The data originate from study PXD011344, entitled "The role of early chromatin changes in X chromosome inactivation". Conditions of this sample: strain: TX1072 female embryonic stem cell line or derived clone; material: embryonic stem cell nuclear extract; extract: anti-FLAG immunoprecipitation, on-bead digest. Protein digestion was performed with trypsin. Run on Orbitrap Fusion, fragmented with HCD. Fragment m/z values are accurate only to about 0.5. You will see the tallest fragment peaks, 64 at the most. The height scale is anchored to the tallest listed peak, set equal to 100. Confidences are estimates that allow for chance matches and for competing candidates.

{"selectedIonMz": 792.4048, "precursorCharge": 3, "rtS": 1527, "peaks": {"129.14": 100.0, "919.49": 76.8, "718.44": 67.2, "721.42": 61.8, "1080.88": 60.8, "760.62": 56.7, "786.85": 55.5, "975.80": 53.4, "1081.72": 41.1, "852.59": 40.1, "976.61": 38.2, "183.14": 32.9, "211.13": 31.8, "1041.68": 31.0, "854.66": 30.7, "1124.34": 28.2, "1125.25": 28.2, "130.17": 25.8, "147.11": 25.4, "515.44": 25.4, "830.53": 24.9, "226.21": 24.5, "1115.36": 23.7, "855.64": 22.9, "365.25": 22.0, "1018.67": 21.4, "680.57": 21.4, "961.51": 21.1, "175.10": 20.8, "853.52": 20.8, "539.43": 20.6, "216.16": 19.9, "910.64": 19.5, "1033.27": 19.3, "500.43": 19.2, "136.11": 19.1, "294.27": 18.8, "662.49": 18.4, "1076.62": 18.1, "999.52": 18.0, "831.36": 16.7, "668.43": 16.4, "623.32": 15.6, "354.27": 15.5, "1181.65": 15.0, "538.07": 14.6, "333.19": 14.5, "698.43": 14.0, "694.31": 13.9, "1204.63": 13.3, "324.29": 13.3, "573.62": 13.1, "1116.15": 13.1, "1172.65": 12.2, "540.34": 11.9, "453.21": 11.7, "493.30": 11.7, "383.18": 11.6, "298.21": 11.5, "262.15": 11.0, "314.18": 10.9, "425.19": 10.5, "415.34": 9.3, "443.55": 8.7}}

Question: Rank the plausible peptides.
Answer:
- KSPLIESTANMENNQPQKAFK, probability 99%

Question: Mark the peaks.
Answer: 129.14 (y1-H2O), 147.11 (y1), 183.14 (y3++), 216.16 (b2), 294.27 (y2), 365.25 (y3), 493.30 (y4), 538.07 (y9++), 539.43 (b5), 668.43 (b6), 718.44 (y6), 760.62 (y13++), 786.85 (p-H2O+++), 854.66 (y15++), 975.80 (y17++), 1041.68 (b19++ or b10), 1080.88 (y19++), 1115.36 (b20++ or y20-H2O++), 1124.34 (y20++), 1172.65 (b11)

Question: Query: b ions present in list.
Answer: b2, b5, b6 and b11.